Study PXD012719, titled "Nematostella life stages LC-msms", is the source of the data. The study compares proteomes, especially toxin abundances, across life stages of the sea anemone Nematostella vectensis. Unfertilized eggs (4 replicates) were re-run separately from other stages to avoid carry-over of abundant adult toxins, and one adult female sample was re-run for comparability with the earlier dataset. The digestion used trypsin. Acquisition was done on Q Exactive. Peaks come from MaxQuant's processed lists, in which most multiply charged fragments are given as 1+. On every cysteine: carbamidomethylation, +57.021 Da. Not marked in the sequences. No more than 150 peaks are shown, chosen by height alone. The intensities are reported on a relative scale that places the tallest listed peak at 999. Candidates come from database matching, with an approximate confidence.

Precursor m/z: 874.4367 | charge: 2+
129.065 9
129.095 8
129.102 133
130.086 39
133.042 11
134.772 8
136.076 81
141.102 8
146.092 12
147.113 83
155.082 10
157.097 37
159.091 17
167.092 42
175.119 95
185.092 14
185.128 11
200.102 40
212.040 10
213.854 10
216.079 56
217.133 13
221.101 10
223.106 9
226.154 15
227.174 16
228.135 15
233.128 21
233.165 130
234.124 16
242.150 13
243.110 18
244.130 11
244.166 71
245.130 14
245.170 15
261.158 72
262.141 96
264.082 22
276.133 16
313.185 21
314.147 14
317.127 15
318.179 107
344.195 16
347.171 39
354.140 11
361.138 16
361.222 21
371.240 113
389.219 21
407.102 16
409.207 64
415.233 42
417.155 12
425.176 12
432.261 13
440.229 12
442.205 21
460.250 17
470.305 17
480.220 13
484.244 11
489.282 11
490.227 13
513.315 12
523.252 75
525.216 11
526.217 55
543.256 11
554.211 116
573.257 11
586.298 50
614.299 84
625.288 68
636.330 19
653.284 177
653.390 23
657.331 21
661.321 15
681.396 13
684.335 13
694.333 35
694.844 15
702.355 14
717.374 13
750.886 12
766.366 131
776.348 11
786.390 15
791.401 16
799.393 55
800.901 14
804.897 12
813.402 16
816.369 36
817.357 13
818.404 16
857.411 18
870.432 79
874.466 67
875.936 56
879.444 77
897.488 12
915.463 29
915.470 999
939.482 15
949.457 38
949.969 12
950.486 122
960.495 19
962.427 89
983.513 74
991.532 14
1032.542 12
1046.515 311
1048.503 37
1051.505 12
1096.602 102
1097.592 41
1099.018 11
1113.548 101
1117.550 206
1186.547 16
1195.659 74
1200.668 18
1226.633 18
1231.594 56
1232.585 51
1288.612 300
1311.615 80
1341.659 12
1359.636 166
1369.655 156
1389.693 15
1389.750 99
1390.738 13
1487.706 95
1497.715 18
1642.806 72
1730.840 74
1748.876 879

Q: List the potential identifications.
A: FLGAAGNAMPTSCVPVR
Match confidence: 99%
Competing matches: nothing close

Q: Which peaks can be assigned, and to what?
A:
- 133.04: immonium C(cam)
- 175.12: y1
- 200.10: internal-GAA
- 233.17: a2
- 242.15: internal-LGA
- 243.11: internal-AGN
- 261.16: b2
- 313.19: internal-LGAA
- 314.15: internal-AAGN
- 317.13: internal-NAM
- 318.18: b3
- 361.22: a4
- 371.24: y3
- 389.22: b4
- 432.26: a5
- 460.25: b5
- 470.31: y4
- 614.30: b7-NH3
- 684.34: b8-H2O
- 702.36: b8
- 717.37: y6
- 800.90: y16²⁺
- 816.37: b9-NH3
- 818.40: y7
- 915.47: y8
- 1046.52: y9
- 1117.55: y10
- 1231.59: y11
- 1288.61: y12
- 1341.66: y13-H2O
- 1359.64: y13
- 1487.71: y15

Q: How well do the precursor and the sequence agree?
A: Taking 874.4345 as the calculated m/z, the error equals +2.5 ppm.

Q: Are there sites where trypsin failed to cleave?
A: It has none.

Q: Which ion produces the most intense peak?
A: m/z 915.470 corresponds to y8, i.e. the last 8 residues (PTSCVPVR), charge 1+.